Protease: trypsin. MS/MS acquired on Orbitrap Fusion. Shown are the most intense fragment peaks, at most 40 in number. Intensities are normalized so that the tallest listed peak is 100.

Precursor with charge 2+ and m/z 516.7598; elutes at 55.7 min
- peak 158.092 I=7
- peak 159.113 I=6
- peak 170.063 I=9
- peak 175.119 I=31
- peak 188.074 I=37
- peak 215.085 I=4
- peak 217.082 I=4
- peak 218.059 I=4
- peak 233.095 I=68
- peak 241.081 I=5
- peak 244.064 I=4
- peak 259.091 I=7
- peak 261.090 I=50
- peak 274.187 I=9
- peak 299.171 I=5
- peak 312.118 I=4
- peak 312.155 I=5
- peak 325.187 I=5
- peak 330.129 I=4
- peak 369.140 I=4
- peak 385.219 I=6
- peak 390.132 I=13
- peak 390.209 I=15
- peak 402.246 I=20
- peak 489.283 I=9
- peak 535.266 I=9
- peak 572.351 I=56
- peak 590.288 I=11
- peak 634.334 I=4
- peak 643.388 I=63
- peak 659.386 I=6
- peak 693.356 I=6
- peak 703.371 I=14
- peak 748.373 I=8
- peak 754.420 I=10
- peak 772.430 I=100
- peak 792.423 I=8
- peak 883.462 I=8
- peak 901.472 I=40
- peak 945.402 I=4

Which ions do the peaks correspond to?
175.119 → y1
274.187 → y2
402.246 → y3
572.351 → y5
643.388 → y6
772.430 → y7
901.472 → y8
261.090 → b2
390.132 → b3
158.092 → y1-NH3
385.219 → y3-NH3
754.420 → y7-H2O
883.462 → y8-H2O
233.095 → a2
241.081 → internal EE-H2O
259.091 → internal EE
299.171 → internal GLQ
312.118 → internal EEA-H2O
330.129 → internal EEA

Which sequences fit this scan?
MEEAGLQVR - very strong, 99%

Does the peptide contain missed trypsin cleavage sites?
It has none.

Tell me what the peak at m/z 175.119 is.
Identity of m/z 175.119: y1 - the last residue (R), charge 1+.